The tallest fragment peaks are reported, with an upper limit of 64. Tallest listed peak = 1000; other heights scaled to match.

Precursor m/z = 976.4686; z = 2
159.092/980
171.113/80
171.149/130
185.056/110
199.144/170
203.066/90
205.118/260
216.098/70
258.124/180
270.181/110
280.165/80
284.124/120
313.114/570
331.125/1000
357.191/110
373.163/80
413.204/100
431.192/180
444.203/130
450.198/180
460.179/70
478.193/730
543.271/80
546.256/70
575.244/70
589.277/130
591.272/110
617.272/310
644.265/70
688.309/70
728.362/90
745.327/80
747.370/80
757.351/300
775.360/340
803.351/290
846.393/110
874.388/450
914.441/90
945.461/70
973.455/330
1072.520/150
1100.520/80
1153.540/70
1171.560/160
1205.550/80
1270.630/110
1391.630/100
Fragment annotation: imm. W 159.092, int(AV) 171.113, int(VV-CO) 171.149, b2-H2O 185.056, int(VV) 199.144, b2 203.066, y2 205.118, int(SQ) 216.098, int(WA) 258.124, int(AVV) 270.181, int(PDA) 284.124, b3-H2O 313.114, b3 331.125, int(WAV) 357.191, int(WW) 373.163, int(SIPD) 413.204, int(PDAF) 431.192, int(WWA) 444.203, a4 450.198, b4-H2O 460.179, b4 478.193, int(WWAV) 543.271, b5 575.244, int(AFWW) 591.272, int(PDAFW) 617.272, b6-H2O 644.265, a7 747.370, b7-H2O 757.351, b7 775.360, int(PDAFWW) 803.351, b11 1205.550, b12 1391.630
Peptide matches:
* DSQFPSIPDAFWWAVVS [99%]
Theoretical neutral mass: 1950.9152 Da
Mass error: +3.8 ppm
Share of listed intensity explained: 77%
Peptide ends: one end was not made by the enzyme

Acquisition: Sample source (organism): Mus musculus. Protein digestion was performed with trypsin. Spectrometer: Q Exactive.